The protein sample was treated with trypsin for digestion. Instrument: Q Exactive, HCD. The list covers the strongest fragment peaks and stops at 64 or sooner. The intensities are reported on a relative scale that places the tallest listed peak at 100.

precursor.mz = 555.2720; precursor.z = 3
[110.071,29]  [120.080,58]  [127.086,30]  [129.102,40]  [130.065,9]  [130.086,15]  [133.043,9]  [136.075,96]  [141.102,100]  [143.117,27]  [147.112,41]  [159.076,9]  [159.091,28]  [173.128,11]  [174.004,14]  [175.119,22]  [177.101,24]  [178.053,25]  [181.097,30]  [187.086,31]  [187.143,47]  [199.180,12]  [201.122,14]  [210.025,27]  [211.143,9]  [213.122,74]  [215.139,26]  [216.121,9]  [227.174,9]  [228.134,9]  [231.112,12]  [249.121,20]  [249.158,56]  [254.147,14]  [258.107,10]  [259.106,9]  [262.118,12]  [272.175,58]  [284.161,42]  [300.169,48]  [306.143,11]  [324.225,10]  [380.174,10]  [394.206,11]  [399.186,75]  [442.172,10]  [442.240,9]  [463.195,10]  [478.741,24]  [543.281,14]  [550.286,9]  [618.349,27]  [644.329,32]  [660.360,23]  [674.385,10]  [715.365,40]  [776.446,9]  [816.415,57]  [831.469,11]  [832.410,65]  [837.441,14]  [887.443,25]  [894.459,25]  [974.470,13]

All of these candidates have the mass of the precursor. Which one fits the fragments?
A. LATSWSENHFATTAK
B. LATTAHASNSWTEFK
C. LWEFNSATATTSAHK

C, LWEFNSATATTSAHK. The b and y ion matches total 1 for A, 1 for B and 8 for C.

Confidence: 99%
Peak identities: immonium H 110.071 | immonium F 120.080 | y1-H2O 129.102 | y1-NH3 130.086 | y1 147.112 | immonium W 159.091 | a2 272.175 | b2 300.169 | y4 442.240 | internal WEF 463.195 | y10-H2O++ 478.741 | y5 543.281 | y6 644.329 | y7 715.365 | y8 816.415 | y9 887.443 | y10 974.470